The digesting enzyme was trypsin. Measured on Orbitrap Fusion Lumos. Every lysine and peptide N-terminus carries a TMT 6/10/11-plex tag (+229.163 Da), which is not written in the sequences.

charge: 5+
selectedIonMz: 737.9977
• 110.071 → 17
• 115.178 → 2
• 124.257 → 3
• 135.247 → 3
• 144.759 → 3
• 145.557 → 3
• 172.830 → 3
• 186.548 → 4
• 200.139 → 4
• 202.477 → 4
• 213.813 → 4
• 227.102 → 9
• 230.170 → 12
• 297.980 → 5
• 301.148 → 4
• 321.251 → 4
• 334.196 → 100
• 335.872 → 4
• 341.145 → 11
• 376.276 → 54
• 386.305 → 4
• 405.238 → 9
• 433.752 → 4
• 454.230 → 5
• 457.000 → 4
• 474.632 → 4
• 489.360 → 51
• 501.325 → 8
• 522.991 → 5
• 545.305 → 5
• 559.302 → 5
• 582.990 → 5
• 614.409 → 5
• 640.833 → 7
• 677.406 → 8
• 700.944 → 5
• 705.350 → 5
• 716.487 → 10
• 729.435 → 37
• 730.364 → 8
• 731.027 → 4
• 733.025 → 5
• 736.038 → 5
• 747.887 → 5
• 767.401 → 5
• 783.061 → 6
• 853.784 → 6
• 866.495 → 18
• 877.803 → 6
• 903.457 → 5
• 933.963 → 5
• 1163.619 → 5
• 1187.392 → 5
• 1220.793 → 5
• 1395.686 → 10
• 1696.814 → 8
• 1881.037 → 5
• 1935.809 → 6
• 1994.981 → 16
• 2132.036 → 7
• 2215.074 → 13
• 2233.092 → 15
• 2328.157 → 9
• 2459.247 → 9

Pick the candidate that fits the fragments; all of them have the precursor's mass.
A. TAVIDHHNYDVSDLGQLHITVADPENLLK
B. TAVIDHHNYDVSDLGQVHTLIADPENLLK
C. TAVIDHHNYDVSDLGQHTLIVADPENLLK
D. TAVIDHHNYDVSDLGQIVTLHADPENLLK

Best fit: C
Matched b and y fragment ions: 16 for A, 15 for B, 18 for C and 15 for D.

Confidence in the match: firm, 99%
Peak assignments: 110.07 (imm. H), 227.10 (internal PE), 230.17 (cleaved tag), 341.15 (internal PEN), 376.28 (y1+), 433.75 (b6++), 454.23 (internal PENL), 489.36 (y2+), 501.33 (b3+), 559.30 (b8++), 614.41 (b4+), 640.83 (b9++), 716.49 (y4+), 729.44 (b5+), 747.89 (b11++), 866.50 (b6+), 933.96 (b15++), 1395.69 (b10+), 1696.81 (b13+), 1994.98 (b16+), 2132.04 (b17+), 2215.07 (b18-H2O+), 2233.09 (b18+), 2328.16 (b19-H2O+), 2459.25 (b20+)